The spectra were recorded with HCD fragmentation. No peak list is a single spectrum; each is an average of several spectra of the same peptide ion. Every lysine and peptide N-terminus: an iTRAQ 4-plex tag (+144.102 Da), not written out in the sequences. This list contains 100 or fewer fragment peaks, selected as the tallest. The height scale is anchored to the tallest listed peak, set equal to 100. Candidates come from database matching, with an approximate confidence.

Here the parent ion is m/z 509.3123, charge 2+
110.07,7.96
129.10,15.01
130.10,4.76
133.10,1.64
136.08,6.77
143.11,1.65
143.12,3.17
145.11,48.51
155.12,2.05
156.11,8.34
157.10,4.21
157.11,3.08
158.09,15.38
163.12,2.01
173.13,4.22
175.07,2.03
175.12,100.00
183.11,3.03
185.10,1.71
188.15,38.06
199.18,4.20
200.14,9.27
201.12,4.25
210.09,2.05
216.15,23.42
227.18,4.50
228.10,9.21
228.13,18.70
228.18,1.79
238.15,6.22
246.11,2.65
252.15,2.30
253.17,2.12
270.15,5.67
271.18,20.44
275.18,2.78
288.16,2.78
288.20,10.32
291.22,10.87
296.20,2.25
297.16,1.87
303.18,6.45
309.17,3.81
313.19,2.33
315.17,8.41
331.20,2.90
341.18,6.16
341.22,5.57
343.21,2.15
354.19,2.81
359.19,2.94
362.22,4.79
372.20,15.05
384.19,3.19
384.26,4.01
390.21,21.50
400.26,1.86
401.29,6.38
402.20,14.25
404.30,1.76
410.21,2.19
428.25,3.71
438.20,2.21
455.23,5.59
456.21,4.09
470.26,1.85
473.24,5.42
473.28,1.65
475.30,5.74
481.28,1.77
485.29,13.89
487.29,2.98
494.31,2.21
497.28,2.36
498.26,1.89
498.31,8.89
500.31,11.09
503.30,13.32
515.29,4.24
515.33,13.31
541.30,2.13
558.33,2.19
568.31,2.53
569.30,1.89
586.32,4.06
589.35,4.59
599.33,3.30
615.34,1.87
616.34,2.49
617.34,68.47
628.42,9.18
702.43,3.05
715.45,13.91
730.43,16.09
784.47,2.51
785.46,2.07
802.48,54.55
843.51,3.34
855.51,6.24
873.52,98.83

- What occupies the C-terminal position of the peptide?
  Arginine, i.e. R.

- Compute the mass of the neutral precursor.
  Using (m/z − 1.00728) × 2, the mass is 1016.610 Da.

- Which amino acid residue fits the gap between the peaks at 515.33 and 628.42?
  The separation is 113.09, consistent with leucine or isoleucine (L/I) at residue mass 113.08.

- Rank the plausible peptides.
  ASSINIIR
Conf.: confident

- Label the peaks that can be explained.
  y1	175.12
y2	288.20
y3	401.29
y4	515.33
y5	628.42
y6	715.45
y7	802.48
b1	216.15
b2	303.18
b3	390.21
b4	503.30
b5	617.34
b6	730.43
b7	843.51
y1-H2O	157.11
y1-NH3	158.09
y2-NH3	271.18
y3-NH3	384.26
y4-NH3	498.31
y7-H2O	784.47
y7-NH3	785.46
b3-H2O	372.20
b4-H2O	485.29
b5-H2O	599.33
a1	188.15
a2	275.18
a3	362.22
a4	475.30
a5	589.35
a6	702.43
p-H2O^2+	500.31
int SI-CO	173.13
int SS	175.07
int SI-H2O	183.11
int II-CO	199.18
int IN-CO	200.14
int SI	201.12
int II	227.18
int IN	228.13
int SSI-H2O	270.15
int SSI	288.16
int SIN-H2O	297.16
int SIN	315.17
int INI	341.22
int SSIN	402.20
int SINI	428.25
whole tag	145.11
int II 13C	228.18

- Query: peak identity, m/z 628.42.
  m/z 628.42 represents y5, namely the last 5 residues (INIIR), charge 1+.

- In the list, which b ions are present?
  b1, b2, b3, b4, b5, b6 and b7.